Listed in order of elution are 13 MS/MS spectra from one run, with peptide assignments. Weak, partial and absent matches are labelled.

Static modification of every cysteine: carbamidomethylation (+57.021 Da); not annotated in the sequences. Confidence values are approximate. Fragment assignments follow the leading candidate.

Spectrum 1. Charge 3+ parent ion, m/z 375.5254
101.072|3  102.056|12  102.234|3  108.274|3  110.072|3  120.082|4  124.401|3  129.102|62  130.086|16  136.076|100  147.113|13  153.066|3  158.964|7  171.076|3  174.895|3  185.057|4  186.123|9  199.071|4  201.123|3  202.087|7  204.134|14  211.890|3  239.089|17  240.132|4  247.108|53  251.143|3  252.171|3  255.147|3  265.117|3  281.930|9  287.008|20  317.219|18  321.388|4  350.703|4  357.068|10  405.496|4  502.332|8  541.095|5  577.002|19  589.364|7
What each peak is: 102.056 (a1), 129.102 (y1-H2O), 130.086 (y1-NH3), 136.076 (imm Y), 147.113 (y1), 186.123 (y2-H2O), 204.134 (y2), 265.117 (a2), 317.219 (y3), 350.703 (y7-H2O(2+)), 502.332 (y5), 589.364 (y6)
Leading candidate: EYNESGKLGK (fairly high)

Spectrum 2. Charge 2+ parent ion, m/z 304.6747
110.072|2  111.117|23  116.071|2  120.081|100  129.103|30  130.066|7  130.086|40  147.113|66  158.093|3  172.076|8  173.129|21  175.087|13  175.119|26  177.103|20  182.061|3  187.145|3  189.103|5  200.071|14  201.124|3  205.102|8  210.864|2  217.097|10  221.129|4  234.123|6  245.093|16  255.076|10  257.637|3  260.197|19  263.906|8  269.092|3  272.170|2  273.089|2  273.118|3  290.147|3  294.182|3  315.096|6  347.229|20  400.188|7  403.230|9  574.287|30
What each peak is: none made
Leading candidate: no reliable match

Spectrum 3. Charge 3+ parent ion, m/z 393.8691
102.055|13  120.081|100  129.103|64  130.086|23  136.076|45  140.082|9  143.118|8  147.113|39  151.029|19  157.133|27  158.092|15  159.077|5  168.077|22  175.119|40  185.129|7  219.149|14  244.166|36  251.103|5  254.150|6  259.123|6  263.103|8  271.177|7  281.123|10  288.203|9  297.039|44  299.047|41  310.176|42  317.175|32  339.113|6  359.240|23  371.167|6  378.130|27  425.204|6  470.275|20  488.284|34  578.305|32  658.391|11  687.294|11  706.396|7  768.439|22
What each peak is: 102.055 (imm E), 120.081 (imm F), 158.092 (y1-NH3), 159.077 (b2), 175.119 (y1), 578.305 (y5), 706.396 (y6)
Leading candidate: TGEWKGQAFR (medium)

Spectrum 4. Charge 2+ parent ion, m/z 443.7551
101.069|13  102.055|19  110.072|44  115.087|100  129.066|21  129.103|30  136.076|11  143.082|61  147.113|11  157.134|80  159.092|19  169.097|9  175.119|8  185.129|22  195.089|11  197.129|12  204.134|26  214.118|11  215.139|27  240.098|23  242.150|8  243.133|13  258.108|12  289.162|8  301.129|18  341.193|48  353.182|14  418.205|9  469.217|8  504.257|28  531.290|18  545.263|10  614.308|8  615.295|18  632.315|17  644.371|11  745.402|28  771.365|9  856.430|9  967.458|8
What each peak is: 102.055 (a1), 175.119 (y1), 215.139 (a2), 243.133 (b2), 289.162 (y2), 418.205 (y3), 531.290 (y4), 644.371 (y5)
Leading candidate: EIIIENR (fairly high)
Further peaks fit a co-eluting peptide: AAAIEQLQYHGK (3+), giving 143.082 (b2), 147.113 (y1), 204.134 (y2), 214.118 (b3), 341.193 (y3), 504.257 (y4), 632.315 (y5), 745.402 (y6)

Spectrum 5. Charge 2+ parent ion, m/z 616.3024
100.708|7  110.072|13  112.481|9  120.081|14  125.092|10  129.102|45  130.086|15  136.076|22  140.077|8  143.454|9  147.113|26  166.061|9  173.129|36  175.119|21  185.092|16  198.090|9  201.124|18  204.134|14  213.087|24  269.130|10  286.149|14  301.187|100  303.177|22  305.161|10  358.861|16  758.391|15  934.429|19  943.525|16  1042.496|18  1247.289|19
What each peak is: 120.081 (imm F), 129.102 (y1-H2O), 130.086 (y1-NH3), 147.113 (y1), 173.129 (a2), 185.092 (int(SP)), 201.124 (b2), 204.134 (y2), 213.087 (int(PD)), 301.187 (y3), 934.429 (y9)
Leading candidate: ISPDGEQGFPGK (fairly high)

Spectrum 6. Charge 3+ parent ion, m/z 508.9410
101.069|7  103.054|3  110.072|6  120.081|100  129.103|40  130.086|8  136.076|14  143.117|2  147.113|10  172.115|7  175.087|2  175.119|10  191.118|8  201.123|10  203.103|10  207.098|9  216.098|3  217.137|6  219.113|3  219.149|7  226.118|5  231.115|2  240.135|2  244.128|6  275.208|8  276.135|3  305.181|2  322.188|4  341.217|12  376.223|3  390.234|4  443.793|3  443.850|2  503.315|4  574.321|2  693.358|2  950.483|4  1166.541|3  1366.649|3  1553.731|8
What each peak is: 120.081 (imm F), 175.119 (y1), 219.149 (a2), 226.118 (y3(2+)), 322.188 (y2), 693.358 (y5), 950.483 (y7)
Leading candidate: VFTNIKEEIEFR (low) / KNLFAVFDEADKK (very low)
Another sequence also explains some of the peaks.

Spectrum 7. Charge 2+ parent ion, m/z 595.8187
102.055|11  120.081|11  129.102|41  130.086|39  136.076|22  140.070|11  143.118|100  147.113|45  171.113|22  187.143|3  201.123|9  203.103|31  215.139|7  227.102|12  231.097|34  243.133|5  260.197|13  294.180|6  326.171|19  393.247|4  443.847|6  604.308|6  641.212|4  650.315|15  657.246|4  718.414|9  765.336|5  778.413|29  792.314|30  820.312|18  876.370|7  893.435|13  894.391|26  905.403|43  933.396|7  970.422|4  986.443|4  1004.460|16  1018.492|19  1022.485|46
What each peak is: 102.055 (imm E), 120.081 (imm F), 129.102 (y1-H2O), 130.086 (y1-NH3), 147.113 (y1), 203.103 (a2), 231.097 (b2), 294.180 (y2), 326.171 (b3-H2O), 393.247 (y3), 718.414 (y6)
Leading candidate: TEIEPEVVFK (medium)

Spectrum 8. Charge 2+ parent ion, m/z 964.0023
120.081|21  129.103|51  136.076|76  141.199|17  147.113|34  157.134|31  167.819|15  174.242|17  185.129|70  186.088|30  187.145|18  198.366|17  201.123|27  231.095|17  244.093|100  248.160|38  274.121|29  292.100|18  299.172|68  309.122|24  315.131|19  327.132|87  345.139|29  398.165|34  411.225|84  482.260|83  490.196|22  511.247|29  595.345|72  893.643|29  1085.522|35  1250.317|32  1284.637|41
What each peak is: none made
Leading candidate: unknown

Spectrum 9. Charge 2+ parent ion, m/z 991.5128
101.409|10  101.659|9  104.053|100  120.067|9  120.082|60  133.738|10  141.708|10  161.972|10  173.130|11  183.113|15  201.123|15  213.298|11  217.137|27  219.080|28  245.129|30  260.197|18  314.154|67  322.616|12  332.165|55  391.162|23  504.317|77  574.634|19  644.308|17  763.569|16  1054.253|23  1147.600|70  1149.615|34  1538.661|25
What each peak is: 104.053 (imm M), 120.082 (imm F), 173.130 (a2), 183.113 (b2-H2O), 201.123 (b2), 217.137 (int(MI-CO)), 219.080 (int(SM)), 245.129 (int(MI)), 260.197 (y2), 314.154 (b3-H2O), 332.165 (b3), 391.162 (int(FQD)), 504.317 (y4), 644.308 (int(PMTSLN)), 1147.600 (y10)
Leading candidate: ISMIFQDPMTSLNPFLK (fairly high)

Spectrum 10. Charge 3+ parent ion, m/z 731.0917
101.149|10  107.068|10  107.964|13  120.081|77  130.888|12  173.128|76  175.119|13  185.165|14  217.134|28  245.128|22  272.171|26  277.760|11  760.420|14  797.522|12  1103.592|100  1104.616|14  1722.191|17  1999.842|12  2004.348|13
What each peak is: none made
Leading candidate: no peptide assigned

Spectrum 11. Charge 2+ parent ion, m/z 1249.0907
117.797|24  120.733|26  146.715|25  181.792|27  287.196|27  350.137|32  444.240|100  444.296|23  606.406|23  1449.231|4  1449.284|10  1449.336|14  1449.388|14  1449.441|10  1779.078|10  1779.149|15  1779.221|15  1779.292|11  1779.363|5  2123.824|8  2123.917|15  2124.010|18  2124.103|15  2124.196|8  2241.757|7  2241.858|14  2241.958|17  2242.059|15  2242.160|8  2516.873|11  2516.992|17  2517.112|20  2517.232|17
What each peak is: none made
Leading candidate: no peptide assigned

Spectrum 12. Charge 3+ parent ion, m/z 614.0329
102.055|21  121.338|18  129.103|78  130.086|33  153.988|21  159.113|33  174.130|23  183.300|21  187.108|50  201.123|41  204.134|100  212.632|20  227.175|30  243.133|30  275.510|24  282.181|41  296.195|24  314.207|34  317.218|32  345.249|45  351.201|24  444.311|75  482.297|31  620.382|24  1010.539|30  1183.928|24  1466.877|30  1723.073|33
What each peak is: 102.055 (imm E), 129.103 (y1-H2O), 130.086 (y1-NH3), 159.113 (y3(2+)), 187.108 (b2), 204.134 (y2), 282.181 (b3-H2O), 296.195 (int(SLL-H2O)), 314.207 (int(SLL)), 317.218 (y3), 482.297 (b5-H2O)
Leading candidate: VSLLSLIEANQELLLGK (low)

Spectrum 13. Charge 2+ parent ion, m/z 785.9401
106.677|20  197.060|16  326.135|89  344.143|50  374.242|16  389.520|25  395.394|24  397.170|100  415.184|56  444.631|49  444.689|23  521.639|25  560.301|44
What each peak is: none made
Leading candidate: not identified

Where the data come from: The sample: material: cell pellet. The peptides result from digestion with trypsin. Data acquired on Q Exactive.